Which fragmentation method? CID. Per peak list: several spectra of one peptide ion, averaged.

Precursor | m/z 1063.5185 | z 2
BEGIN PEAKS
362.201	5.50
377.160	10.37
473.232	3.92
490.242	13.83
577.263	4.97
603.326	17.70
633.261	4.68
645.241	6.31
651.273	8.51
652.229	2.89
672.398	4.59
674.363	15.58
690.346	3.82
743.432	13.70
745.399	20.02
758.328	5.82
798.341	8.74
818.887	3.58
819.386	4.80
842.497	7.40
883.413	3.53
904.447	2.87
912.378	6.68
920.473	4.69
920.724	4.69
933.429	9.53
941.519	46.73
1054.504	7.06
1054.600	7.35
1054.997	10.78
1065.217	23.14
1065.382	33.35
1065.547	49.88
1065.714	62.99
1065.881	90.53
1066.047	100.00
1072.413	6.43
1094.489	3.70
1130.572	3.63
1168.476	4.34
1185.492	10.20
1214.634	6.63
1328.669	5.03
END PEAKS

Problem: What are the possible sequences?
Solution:
  IFTEC(+57.02)FNC(+57.02)LPVAALIDDK | confident

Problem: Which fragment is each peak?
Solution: y3 = 377.160, y4 = 490.242, y5 = 603.326, y6 = 674.363, y7 = 745.399, y9 = 941.519, y10 = 1054.600, y11 = 1214.634, y12 = 1328.669, y16^2 = 933.429, b3 = 362.201, b5 = 651.273, b6 = 798.341, b7 = 912.378, b8 = 1072.413, b9 = 1185.492, b4-H2O = 473.232, b5-H2O = 633.261, b9-NH3 = 1168.476, precursor-H2O^2 = 1054.504, precursor-NH3^2 = 1054.997

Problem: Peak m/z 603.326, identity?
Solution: m/z 603.326 is y5: the last 5 residues (LIDDK), charge 1+.

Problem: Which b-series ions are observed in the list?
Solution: b3, b5, b6, b7, b8 and b9.

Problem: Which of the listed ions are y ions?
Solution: y3, y4, y5, y6, y7, y9, y10, y11, y12 and y16.